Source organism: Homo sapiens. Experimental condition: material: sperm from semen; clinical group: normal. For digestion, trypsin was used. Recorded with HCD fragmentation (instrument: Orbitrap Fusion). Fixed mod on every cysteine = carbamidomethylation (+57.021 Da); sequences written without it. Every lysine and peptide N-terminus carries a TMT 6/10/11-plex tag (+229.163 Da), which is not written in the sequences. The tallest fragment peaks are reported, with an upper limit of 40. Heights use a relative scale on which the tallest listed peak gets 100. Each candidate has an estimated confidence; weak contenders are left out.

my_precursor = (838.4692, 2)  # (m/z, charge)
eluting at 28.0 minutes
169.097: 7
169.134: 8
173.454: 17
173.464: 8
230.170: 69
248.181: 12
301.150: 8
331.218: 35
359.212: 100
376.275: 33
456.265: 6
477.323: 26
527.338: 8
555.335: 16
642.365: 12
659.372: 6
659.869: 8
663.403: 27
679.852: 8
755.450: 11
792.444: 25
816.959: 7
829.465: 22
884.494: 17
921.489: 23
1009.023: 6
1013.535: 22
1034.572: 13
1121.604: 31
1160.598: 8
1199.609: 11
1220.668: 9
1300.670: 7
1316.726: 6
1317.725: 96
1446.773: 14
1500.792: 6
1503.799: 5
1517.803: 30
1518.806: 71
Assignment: EPVSLEEWTK
Probability: 0.99
Formula: C71[13C]8H124N14[15N]2O23 | Monoisotopic mass: 1674.9234 Da | Precursor error: +0.2 ppm | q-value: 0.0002 | Observed mass: 1674.924 Da | Order not fixed by the main ion series: none
Labelled peaks: {"376.275": "y1", "477.323": "y2", "663.403": "y3", "792.444": "y4", "921.489": "y5", "1034.572": "y6", "1121.604": "y7", "1220.668": "y8", "1317.725": "y9", "659.372": "y9^2", "359.212": "b1", "456.265": "b2", "555.335": "b3", "642.365": "b4", "755.450": "b5", "884.494": "b6", "1013.535": "b7", "1199.609": "b8", "1300.670": "b9", "331.218": "a1", "527.338": "a3", "829.465": "precursor-18^2", "230.170": "intact tag", "659.869": "y9^2+i"}